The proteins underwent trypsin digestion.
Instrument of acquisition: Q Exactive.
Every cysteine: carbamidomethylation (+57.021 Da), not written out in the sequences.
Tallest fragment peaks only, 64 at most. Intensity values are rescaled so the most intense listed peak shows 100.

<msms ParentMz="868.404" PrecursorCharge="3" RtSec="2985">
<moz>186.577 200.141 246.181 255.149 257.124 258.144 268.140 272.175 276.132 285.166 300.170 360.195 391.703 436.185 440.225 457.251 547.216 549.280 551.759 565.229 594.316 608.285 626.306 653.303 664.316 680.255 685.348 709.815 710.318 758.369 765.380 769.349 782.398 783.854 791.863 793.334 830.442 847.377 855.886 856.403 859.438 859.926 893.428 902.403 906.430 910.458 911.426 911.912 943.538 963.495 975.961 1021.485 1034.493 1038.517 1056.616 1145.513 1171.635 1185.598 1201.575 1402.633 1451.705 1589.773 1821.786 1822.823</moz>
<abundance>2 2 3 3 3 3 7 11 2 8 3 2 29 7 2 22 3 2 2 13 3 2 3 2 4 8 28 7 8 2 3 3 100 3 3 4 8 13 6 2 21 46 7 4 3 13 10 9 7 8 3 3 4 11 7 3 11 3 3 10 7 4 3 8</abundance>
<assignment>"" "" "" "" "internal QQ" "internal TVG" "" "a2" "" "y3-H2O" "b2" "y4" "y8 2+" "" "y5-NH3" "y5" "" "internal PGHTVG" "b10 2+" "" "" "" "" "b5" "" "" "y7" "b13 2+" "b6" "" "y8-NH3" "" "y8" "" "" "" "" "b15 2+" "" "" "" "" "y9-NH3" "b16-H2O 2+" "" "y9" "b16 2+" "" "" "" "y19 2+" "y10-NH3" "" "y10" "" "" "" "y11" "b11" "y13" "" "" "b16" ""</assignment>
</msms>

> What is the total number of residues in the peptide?
It contains 24 residues.

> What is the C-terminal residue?
Arginine, symbol R.

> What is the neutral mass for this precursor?
Using (m/z − 1.00728) × 3, the mass is 2602.190 Da.

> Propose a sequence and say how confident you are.
WLESHGPGHTVGCFQQPPMPGGAR (prob. 0.99)